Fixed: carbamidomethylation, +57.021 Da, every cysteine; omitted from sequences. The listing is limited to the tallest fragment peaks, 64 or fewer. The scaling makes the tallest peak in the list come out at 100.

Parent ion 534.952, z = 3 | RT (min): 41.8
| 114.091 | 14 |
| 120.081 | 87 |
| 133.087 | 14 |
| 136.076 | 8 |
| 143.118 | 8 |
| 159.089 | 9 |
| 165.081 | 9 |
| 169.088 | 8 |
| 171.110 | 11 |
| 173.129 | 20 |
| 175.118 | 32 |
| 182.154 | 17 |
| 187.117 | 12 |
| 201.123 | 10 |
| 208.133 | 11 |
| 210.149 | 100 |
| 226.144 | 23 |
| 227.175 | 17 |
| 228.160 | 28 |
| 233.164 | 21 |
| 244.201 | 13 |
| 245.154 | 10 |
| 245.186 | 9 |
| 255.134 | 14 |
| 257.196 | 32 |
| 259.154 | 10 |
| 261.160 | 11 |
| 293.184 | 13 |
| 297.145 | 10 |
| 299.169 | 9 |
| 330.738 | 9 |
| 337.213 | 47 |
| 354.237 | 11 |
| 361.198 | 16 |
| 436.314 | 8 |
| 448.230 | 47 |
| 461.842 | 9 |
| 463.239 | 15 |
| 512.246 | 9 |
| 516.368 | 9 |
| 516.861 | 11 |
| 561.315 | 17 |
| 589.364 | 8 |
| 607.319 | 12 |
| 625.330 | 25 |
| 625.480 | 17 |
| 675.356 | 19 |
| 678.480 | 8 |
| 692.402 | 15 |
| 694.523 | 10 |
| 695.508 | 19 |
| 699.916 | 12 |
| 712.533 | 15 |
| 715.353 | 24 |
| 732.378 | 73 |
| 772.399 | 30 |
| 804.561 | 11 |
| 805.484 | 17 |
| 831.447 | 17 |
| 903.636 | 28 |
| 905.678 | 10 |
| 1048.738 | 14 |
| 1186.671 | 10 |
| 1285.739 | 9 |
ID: DGPNKLFVGNLSWR - 0.99
Modifications: none
Elemental formula: C73H111N21O20
Calculated mass: 1601.8314 Da
Share of listed intensity explained: 35%
Precursor neutral mass: 1601.834 Da
Peak identities: Imm-F 120.081, y(6) 732.378, y(3) 448.230, y(1) 175.118, b(7) 772.399, b(6) 625.330, y(6)-NH3 715.353, y(5) 675.356, y(4) 561.315, y(7) 831.447, y(2) 361.198, b(6)-H2O 607.319, Imm-W 159.089, b(5) 512.246

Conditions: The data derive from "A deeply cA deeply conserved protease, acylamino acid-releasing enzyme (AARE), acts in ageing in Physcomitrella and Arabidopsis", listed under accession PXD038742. The study examines the role of acylamino acid-releasing enzymes (AARE), proteases acting on oxidized proteins, in plant ageing in the moss Physcomitrella and in Arabidopsis. Proteomics here covers immunoprecipitations of Citrine-tagged PpAARE isoforms from Physcomitrella protonema to identify the tagged protein and its interaction partners, including other AARE isoforms. Digest: trypsin. The peptides were measured on Q Exactive.